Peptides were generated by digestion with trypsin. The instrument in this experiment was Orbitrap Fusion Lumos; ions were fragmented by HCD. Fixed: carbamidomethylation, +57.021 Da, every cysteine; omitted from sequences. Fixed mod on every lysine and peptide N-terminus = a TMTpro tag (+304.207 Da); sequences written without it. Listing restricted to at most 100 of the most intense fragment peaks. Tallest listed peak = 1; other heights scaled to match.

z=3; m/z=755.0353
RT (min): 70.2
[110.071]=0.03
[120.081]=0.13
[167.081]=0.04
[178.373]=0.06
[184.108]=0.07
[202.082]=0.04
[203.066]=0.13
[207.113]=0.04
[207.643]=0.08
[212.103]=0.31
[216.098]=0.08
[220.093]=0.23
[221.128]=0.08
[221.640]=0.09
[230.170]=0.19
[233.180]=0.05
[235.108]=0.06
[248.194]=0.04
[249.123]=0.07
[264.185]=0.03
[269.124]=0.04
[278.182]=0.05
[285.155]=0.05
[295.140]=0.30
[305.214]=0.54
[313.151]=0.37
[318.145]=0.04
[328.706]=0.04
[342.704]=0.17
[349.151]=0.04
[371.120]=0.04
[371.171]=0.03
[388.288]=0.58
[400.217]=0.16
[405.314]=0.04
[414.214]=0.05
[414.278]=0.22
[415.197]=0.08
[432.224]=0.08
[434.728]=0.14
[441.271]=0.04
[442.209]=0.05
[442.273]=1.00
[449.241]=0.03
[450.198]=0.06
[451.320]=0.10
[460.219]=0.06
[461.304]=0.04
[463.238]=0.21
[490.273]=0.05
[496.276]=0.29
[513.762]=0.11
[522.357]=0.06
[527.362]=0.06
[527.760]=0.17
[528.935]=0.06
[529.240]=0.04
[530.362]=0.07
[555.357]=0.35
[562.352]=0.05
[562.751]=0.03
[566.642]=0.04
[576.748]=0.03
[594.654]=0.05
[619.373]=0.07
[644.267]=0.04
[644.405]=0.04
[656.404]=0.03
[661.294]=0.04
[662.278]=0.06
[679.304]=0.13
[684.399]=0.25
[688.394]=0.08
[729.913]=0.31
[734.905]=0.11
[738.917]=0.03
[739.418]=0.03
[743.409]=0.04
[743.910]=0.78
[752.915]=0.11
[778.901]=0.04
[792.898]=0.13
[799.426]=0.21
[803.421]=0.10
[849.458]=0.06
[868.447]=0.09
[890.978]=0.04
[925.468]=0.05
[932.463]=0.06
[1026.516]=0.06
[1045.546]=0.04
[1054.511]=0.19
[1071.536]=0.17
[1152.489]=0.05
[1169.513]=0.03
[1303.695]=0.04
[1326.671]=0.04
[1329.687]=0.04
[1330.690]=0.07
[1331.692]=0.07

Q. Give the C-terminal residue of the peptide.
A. That is asparagine (N).

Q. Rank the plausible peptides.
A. HIEDS(+79.97)GEKPNTFSN (very high, 99%)

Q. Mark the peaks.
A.
442.273 b1+
743.910 b8-H3PO4++
305.214 tag ion
313.151 int. PNT
555.357 b2+
212.103 int. PN
295.140 int. PNT-H2O
684.399 b3+
220.093 y2+
414.278 a1+
799.426 b4+
463.238 b6-H3PO4++
1054.511 b7-H3PO4+
527.760 b7-H3PO4++
342.704 b3++
400.217 b4++
434.728 b5-H3PO4++
792.898 b8++
120.081 immonium F
203.066 y2-NH3+
679.304 y6+
221.640 b1++
868.447 b5-H3PO4+
221.128 int. TF-CO
216.098 int. NT
530.362 int. KP
184.108 int. PN-CO
249.123 int. TF
619.373 int. GEK
849.458 b10-H3PO4++
527.362 a2+
460.219 int. PNTF
235.108 int. FS
662.278 y6-NH3+
450.198 y4-H2O+
925.468 b6-H3PO4+
562.352 int. EK
1152.489 b7+
278.182 b2++
207.113 int. FS-CO
661.294 y6-H2O+
349.151 y3-H2O+
202.082 y2-H2O+
644.405 int. KPN
110.071 immonium H
656.404 a3+
576.748 b7++